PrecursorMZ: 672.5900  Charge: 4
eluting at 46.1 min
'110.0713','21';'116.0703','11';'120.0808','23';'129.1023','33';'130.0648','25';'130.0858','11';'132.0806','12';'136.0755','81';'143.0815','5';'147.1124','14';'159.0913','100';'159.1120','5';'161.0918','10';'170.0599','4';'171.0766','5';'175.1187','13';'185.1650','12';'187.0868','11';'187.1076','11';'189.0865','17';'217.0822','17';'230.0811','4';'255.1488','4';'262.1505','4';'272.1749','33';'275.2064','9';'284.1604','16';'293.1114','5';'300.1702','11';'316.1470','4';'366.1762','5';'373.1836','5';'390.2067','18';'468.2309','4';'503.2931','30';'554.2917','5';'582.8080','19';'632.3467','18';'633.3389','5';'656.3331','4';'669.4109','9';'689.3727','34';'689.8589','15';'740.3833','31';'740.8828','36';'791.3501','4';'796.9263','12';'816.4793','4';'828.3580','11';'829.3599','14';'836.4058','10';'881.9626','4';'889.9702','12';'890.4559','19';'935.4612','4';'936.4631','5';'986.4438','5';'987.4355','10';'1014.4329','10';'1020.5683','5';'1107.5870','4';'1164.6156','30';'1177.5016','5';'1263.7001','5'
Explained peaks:
| m/z | ion |
|---|---|
| 147.1124 | y1 +K |
| 275.2064 | y2 +K |
| 159.1120 | y4^3 +TV |
| 669.4109 | y6 +GH |
| 816.4793 | y7 +F |
| 1020.5683 | y9 +GF |
| 1107.5870 | y10 +S |
| 554.2917 | y10^2 |
| 1164.6156 | y11 +G |
| 582.8080 | y11^2 |
| 1263.7001 | y12 +V |
| 632.3467 | y12^2 |
| 689.8589 | y13^2 +D |
| 740.3833 | y14^2 +T |
| 796.9263 | y15^2 +I |
| 889.9702 | y16^2 +W |
| 189.0865 | b2 +ST |
| 129.1023 | y1-H2O |
| 130.0858 | y1-NH3 |
| 171.0766 | b2-H2O |
| 284.1604 | b3-H2O |
| 161.0918 | a2 |
| 187.1076 | int(SV) |
| 217.0822 | int(Q(deam)S) |
| 272.1749 | int(WI-CO) |
| 293.1114 | int(YE) |
| 300.1702 | int(WI) |
| 110.0713 | immonium H |
| 120.0808 | immonium F |
| 136.0755 | immonium Y |
| 159.0913 | immonium W |
| 740.8828 | y14^2 M+1 |
Leading candidate: STLYEQ(deam)SVWITDVGSGFFGHTVKK (prob. 60%); else STLYEQSVWITDVGSGFFGHTVKK isolated at M+1 (prob. 40%)
The 1 Da shift has two readings: isotope or deamidation.
Protein: NHL repeat-containing protein 3 (NHLRC3, Q5JS37); Position in protein: 114-137; Precursor neutral mass: 2686.331 Da

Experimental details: Organism of origin: Homo sapiens. Conditions of this sample: material: urine; clinical group: healthy; extract: protein fraction (ultrafiltration retentate, digested); fraction: fraction 7-9; method: LC-MS/MS, Q Exactive. Fragmented by HCD.